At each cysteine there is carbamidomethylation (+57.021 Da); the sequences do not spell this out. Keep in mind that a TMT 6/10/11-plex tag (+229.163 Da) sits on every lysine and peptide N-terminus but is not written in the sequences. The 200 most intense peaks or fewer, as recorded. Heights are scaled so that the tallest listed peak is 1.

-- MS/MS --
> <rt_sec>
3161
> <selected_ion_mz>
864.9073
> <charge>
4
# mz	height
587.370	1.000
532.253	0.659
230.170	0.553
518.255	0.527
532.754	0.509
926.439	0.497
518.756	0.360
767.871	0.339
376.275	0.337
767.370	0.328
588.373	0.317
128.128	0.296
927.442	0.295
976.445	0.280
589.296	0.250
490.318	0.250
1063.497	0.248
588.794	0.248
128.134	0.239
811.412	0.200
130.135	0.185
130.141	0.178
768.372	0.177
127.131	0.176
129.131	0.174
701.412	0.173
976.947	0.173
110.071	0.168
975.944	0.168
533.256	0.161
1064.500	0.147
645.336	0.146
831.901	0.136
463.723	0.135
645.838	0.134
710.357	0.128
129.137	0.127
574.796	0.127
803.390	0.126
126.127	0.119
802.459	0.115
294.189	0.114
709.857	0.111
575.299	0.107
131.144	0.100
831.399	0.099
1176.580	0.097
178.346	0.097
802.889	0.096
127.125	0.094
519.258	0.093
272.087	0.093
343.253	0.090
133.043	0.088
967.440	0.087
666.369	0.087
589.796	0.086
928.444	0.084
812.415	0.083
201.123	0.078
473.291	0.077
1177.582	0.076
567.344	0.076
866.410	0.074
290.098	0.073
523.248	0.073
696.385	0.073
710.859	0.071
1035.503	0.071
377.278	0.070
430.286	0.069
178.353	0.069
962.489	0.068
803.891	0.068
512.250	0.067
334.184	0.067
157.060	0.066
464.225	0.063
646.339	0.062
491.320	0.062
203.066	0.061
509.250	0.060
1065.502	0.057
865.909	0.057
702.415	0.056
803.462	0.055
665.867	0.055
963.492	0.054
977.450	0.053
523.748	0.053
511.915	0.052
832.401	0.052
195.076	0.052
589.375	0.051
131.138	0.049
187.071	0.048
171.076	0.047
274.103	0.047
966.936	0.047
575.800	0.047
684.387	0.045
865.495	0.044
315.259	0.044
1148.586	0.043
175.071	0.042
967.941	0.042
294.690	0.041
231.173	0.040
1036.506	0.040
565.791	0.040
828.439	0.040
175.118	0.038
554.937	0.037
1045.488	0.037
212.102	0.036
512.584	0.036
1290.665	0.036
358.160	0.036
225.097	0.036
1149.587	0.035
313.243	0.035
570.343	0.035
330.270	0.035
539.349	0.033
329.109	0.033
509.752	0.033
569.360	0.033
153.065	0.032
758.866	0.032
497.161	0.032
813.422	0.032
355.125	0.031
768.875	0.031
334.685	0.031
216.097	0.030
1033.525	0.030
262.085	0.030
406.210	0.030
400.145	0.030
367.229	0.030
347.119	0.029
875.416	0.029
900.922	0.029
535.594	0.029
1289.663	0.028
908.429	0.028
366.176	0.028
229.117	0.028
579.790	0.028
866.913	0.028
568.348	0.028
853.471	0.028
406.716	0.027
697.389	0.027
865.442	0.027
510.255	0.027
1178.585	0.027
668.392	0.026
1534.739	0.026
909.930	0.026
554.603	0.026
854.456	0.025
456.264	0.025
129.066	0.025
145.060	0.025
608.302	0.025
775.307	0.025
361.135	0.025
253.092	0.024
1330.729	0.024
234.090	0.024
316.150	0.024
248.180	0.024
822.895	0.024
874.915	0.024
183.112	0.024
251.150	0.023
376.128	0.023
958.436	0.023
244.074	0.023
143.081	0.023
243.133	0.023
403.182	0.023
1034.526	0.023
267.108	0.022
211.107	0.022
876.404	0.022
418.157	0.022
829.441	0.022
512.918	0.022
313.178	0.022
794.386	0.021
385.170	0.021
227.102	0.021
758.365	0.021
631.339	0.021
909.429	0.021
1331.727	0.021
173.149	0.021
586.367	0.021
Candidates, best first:
#1 LSHEDDHILEDAGSSDISSDAACTNPNK [99%]
Modified residues: only the fixed ones | Elemental formula: C136[13C]8H228N38[15N]2O56S | Theoretical neutral mass: 3455.6153 Da | Intensity explained: 83% | Backbone bonds with an ion: 22 of 27 | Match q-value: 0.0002 | Source protein: PHD finger protein 3 (PHF3, Q92576) | Observed mass: 3455.600 Da
Peak labels: 587.37 is y3 | 532.25 is b7(2+) | 230.17 is cleaved tag | 532.75 is b7(2+)+i | 926.44 is b6 | 767.87 is b11(2+)+i | 376.28 is y1 | 767.37 is b11(2+) | 588.37 is y3+i | 128.13 is reporter | 927.44 is b6+i | 976.45 is b16(2+)+i | 589.30 is b8(2+)+i | 490.32 is y2 | 1063.50 is b7 | 588.79 is b8(2+) | 128.13 is reporter | 811.41 is b5 | 130.14 is reporter | 130.14 is reporter | 768.37 is b11(2+)+2i | 127.13 is reporter | 129.13 is reporter | 701.41 is y4 | 976.95 is b16(2+)+2i | 110.07 is imm. H | 975.94 is b16(2+) | 533.26 is b7(2+)+2i | 1064.50 is b7+i | 645.34 is b9(2+) | 831.90 is b13(2+)+i | 463.72 is b6(2+) | 645.84 is b9(2+)+i | 710.36 is b10(2+)+i | 129.14 is reporter | 803.39 is b12(2+)+i | 126.13 is reporter | 802.46 is y5 | 294.19 is y3(2+) | 709.86 is b10(2+) | 131.14 is reporter | 831.40 is b13(2+) | 1176.58 is b8 | 802.89 is b12(2+) | 127.13 is reporter | 272.09 is int(SSD-18) | 343.25 is b1 | 133.04 is imm. C(cam) | 967.44 is b16-18(2+)+i | 589.80 is b8(2+)+2i | 928.44 is b6+2i | 812.42 is b5+i | 201.12 is int(IS) | 473.29 is y2-17 | 1177.58 is b8+i | 567.34 is b3 | 290.10 is int(SSD) | 523.25 is b7-18(2+) | 696.39 is b4 | 710.86 is b10(2+)+2i | 1035.50 is a7 | 377.28 is y1+i | 430.29 is b2 | 962.49 is y6 | 803.89 is b12(2+)+2i | 512.25 is b11(3+)+i | 157.06 is int(SS-18) | 464.23 is b6(2+)+i | 646.34 is b9(2+)+2i | 491.32 is y2+i | 203.07 is int(SD) | 1065.50 is b7+2i | 702.42 is y4+i | 803.46 is y5+i | 963.49 is y6+i | 977.45 is b16(2+)+3i | 523.75 is b7-18(2+)+i | 511.92 is b11(3+) | 832.40 is b13(2+)+2i | 589.38 is y3+2i | 131.14 is reporter | 187.07 is int(DA) | 274.10 is int(SDA) | 966.94 is b16-18(2+) | 684.39 is y4-17 | 315.26 is a1 | 1148.59 is a8 | 175.07 is int(SS) | 967.94 is b16-18(2+)+2i | 294.69 is y3(2+)+i | 231.17 is cleaved tag+i | 1036.51 is a7+i | 554.94 is b13(3+)+i | 1045.49 is b7-18 | 212.10 is int(NP) | 512.58 is b11(3+)+2i | 1290.67 is b9+i | 358.16 is int(LED) | 225.10 is int(SH) | 1149.59 is a8+i | 570.34 is y3-17 | 539.35 is a3 | 569.36 is y3-18 | 758.87 is b11-18(2+)+i | 497.16 is int(HEDD) | 813.42 is b5+2i | 768.88 is b11(2+)+3i | 216.10 is int(TN) | 1033.53 is y7 | 262.09 is int(CT) | 406.21 is b5(2+) | 347.12 is int(GSSD) | 875.42 is b14(2+)+i | 535.59 is b12(3+) | 1289.66 is b9 | 908.43 is b6-18 | 366.18 is int(DHI) | 229.12 is int(DI) | 579.79 is b8-18(2+) | 568.35 is b3+i | 697.39 is b4+i | 1178.59 is b8+2i | 668.39 is a4 | 554.60 is b13(3+) | 129.07 is int(AG) | 145.06 is int(GS) | 361.14 is int(SSDA) | 253.09 is int(DH) | 234.09 is int(CT-28) | 316.15 is int(SDI) | 874.92 is b14(2+) | 183.11 is int(IS-18) | 251.15 is int(HI) | 376.13 is int(CTN) | 244.07 is int(CT-18) | 143.08 is int(AA) | 243.13 is int(LE) | 403.18 is int(SSDI) | 1034.53 is y7+i | 267.11 is int(HE) | 512.92 is b11(3+)+3i | 758.37 is b11-18(2+) | 909.43 is b6-18+i

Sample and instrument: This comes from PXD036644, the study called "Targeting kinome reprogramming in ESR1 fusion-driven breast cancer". The study's record names Homo sapiens and Mus musculus. Sample conditions: material: patient-derived xenograft tumor; clinical group: ER-positive breast cancer; fraction: 05. The proteins underwent trypsin digestion. Acquisition details: instrument LTQ Orbitrap, fragmentation HCD.